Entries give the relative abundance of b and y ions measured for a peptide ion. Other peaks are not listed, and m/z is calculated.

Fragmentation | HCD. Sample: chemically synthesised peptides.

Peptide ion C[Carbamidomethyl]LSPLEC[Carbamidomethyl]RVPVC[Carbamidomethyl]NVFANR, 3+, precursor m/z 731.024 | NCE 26
[
175.119(2) y1
274.122(7) b2
360.199(1) y3
361.154(13) b3
440.708(1) y7²⁺
458.207(1) b4
507.267(3) y4
538.769(3) y9²⁺
558.270(2) b9²⁺
571.291(1) b5
588.303(1) y10²⁺
606.797(1) b10²⁺
656.331(2) b11²⁺
666.354(2) y11²⁺
700.333(1) b6
720.379(2) y6
746.369(10) y12²⁺
810.890(8) y13²⁺
867.432(7) y14²⁺
880.409(2) y7
915.959(100) y15²⁺
959.475(14) y16²⁺
1076.531(3) y9
]

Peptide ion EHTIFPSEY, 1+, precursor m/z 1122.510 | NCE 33
[
182.081(2) y1
267.109(77) b2
311.124(4) y2
368.156(100) b3
398.156(4) y3
481.241(50) b4
495.209(53) y4
628.309(48) b5
642.277(46) y5
725.362(2) b6
755.361(2) y6
941.436(5) b8
993.468(3) y8
]

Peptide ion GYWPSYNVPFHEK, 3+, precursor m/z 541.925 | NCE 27
[
147.113(2) y1
207.111(1) y3²⁺
221.092(10) b2
276.155(4) y2
329.171(8) y5²⁺
378.706(1) y6²⁺
407.171(5) b3
413.214(4) y3
504.224(1) b4
517.259(3) y8²⁺
560.283(3) y4
560.775(5) y9²⁺
609.301(100) y10²⁺
657.336(45) y5
702.341(36) y11²⁺
754.320(1) b6
756.404(4) y6
868.362(1) b7
870.447(6) y7
1033.510(6) y8
1120.542(7) y9
1217.595(2) y10
]

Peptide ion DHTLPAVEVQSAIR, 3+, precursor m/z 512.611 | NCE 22
[
175.119(10) y1
287.669(7) y5²⁺
288.203(7) y2
337.203(11) y6²⁺
359.240(20) y3
367.695(29) b7²⁺
432.217(60) b8²⁺
446.272(88) y4
467.225(27) b4
481.751(19) b9²⁺
574.331(95) y5
589.296(12) b11²⁺
635.315(100) b6
673.399(47) y6
734.383(52) b7
802.442(41) y7
863.426(96) b8
962.494(11) b9
]

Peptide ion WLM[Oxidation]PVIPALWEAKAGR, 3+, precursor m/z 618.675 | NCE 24
[
175.119(1) y1
216.140(1) y4²⁺
232.140(1) y2
251.658(1) y5²⁺
300.171(16) b2
303.178(1) y3
316.180(1) y6²⁺
409.219(2) y7²⁺
431.272(1) y4
447.206(27) b3
465.761(1) y8²⁺
502.310(3) y5
549.806(14) y10²⁺
606.348(8) y11²⁺
631.352(2) y6
643.327(1) b5
655.883(3) y12²⁺
704.409(100) y13²⁺
756.411(2) b6
777.927(34) y14²⁺
817.432(3) y7
834.469(2) y15²⁺
853.464(1) b7
924.501(1) b8
930.516(1) y8
1001.553(1) y9
1037.585(1) b9
1098.605(9) y10
1211.690(1) y11
1310.758(1) y12
1407.811(1) y13
]

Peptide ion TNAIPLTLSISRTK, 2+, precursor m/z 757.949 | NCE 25
[
147.113(4) y1
216.098(8) b2
287.135(65) b3
400.219(24) b4
491.294(3) y4
558.343(26) y10²⁺
614.885(7) y11²⁺
650.403(2) y12²⁺
691.410(4) y6
804.494(5) y7
905.541(2) y8
1115.678(100) y10
]

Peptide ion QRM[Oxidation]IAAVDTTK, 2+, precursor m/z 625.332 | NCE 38
[
147.113(100) y1
248.160(78) y2
349.208(45) y3
464.235(21) y4
616.324(17) b5
687.361(44) b6
705.378(16) y7
786.429(15) b7
901.456(48) b8
]

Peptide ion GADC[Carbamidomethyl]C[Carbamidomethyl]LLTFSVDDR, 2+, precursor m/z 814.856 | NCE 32
[
129.066(6) b2
175.119(28) y1
244.093(10) b3
290.146(46) y2
404.123(11) b4
405.173(14) y3
504.241(9) y4
564.154(6) b5
591.273(40) y5
677.238(8) b6
693.313(1) y11²⁺
738.342(44) y6
790.322(2) b7
839.389(100) y7
891.370(1) b8
952.473(74) y8
1065.557(35) y9
1225.588(22) y10
1385.619(3) y11
1500.646(2) y12
]

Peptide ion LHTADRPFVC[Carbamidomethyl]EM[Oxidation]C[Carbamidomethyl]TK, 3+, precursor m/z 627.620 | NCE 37
[
147.113(20) y1
248.160(21) y2
251.150(100) b2
352.198(4) b3
408.191(13) y3
472.188(1) y7²⁺
538.262(1) b5
555.227(5) y4
594.248(1) y9²⁺
663.817(1) b11²⁺
672.299(6) y10²⁺
694.363(2) b6
765.331(7) y12²⁺
815.855(22) y13²⁺
844.300(4) y6
884.384(2) y14²⁺
943.368(1) y7
1187.489(3) y9
]

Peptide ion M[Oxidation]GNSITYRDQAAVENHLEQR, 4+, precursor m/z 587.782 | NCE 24
[
175.119(2) y1
205.064(25) b2
303.178(10) y2
319.107(13) b3
341.685(4) y5²⁺
398.707(12) y6²⁺
406.139(7) b4
432.220(7) y3
432.221(7) y11³⁺
463.228(3) y7²⁺
512.762(4) y8²⁺
519.223(2) b5
522.597(8) y13³⁺
545.304(9) y4
548.281(9) y9²⁺
576.952(27) y14³⁺
591.764(2) b10²⁺
601.941(3) b16³⁺
610.634(100) y15³⁺
627.283(2) b11²⁺
648.329(39) y16³⁺
662.801(2) b12²⁺
677.340(68) y17³⁺
682.363(2) y5
682.650(3) b18³⁺
705.342(3) y12²⁺
715.354(40) y18³⁺
734.361(39) y19³⁺
776.857(2) b14²⁺
915.448(2) y15²⁺
925.449(2) y7
]

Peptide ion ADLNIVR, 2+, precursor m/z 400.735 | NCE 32
[
175.119(73) y1
187.071(27) b2
274.187(31) y2
300.155(10) b3
307.703(1) y5²⁺
387.271(45) y3
414.198(2) b4
501.314(100) y4
614.398(72) y5
729.425(28) y6
]

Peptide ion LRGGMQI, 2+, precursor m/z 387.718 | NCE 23
[
132.102(37) y1
258.142(7) b5²⁺
260.160(4) y2
270.192(4) b2
322.171(18) b6²⁺
384.235(5) b4
515.276(100) b5
643.334(88) b6
661.345(4) y6
]

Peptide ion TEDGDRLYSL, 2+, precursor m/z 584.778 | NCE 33
[
132.102(12) y1
219.134(24) y2
231.098(38) b2
337.641(1) b6²⁺
346.124(4) b3
382.197(1) y3
651.382(7) y5
674.274(9) b6
766.409(5) y6
787.358(12) b7
823.431(37) y7
938.458(100) y8
950.421(19) b8
1037.453(6) b9
1067.500(11) y9
]

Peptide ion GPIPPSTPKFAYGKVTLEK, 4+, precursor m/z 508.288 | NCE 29
[
147.113(6) y1
155.081(26) b2
268.166(5) b3
276.155(1) y2
313.183(1) y8³⁺
365.218(1) b4
387.740(1) y7²⁺
389.239(1) y3
460.934(3) y12³⁺
462.271(1) b5
469.271(1) y8²⁺
481.266(1) b14³⁺
490.287(3) y4
504.790(2) y9²⁺
549.303(1) b6
555.979(12) y15³⁺
578.324(2) y10²⁺
588.329(100) y16³⁺
626.024(2) y17³⁺
628.837(1) b12²⁺
642.372(1) y11²⁺
657.348(2) b13²⁺
658.375(3) y18³⁺
690.898(2) y12²⁺
741.422(1) y13²⁺
774.472(2) y7
784.938(2) y14²⁺
833.464(9) y15²⁺
881.991(1) y16²⁺
937.535(1) y8
938.533(1) y17²⁺
1008.572(1) y9
1155.641(1) y10
]